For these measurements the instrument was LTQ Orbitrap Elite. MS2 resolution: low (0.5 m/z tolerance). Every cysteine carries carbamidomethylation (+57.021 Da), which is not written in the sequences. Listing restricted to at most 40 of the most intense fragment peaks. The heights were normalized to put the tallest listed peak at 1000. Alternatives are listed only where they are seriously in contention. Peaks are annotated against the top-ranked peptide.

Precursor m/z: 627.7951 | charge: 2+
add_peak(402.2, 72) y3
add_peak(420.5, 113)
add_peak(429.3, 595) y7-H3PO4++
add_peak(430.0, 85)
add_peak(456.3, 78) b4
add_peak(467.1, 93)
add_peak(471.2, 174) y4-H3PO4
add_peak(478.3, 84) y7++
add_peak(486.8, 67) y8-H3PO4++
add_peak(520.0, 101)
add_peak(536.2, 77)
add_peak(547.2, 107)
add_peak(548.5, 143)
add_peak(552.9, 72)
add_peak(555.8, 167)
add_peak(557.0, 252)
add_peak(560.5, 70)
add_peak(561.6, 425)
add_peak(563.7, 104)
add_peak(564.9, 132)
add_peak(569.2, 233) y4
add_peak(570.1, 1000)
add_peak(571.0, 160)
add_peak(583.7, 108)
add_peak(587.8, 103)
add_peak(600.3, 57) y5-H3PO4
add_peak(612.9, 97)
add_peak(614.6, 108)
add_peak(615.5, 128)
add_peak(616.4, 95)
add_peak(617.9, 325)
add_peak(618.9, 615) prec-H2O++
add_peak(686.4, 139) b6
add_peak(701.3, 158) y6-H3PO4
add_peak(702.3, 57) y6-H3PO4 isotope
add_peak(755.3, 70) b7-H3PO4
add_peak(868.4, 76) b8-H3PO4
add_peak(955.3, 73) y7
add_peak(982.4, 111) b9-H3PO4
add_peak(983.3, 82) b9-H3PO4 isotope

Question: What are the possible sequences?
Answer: LADRTES(ph)LNR, probability 98%